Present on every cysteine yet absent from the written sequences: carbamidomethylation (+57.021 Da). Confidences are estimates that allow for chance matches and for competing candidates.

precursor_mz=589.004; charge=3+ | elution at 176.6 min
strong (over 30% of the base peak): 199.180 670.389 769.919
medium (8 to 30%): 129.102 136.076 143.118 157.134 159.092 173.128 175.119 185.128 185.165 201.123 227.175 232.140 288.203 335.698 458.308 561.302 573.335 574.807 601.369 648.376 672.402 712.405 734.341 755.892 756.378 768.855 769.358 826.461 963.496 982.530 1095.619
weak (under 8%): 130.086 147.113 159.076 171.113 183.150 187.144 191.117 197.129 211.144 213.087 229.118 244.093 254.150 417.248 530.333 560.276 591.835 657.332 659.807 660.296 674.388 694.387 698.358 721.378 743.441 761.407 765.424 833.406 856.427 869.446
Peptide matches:
1. LLDQIRDQLPDAVLR | near certain, 99%
PTMs: none
Chemical formula: C77H133N23O24
Monoisotopic mass: 1763.9894 Da
Bonds covered: 11 of 14
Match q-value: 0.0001
Order taken from the database: R6-Q8, A12-V13
Fragment matches:
175.119 y1
288.203 y2
458.308 y4
573.335 y5
670.389 y6
335.698 y6^2
591.835 y10^2
648.376 y11^2
712.405 y12^2
769.919 y13^2
826.461 y14^2
227.175 b2
982.530 b8
1095.619 b9
761.407 y13-NH3^2
199.180 a2
143.118 int(AV-CO)
171.113 int(AV)
183.150 int(LP-CO)
201.123 int(LD-CO)
211.144 int(LP)
213.087 int(PD)
229.118 int(LD)
244.093 int(DQ)

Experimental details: Peptides were produced with trypsin as the protease. The instrument in this experiment was Q Exactive; ions were fragmented by HCD.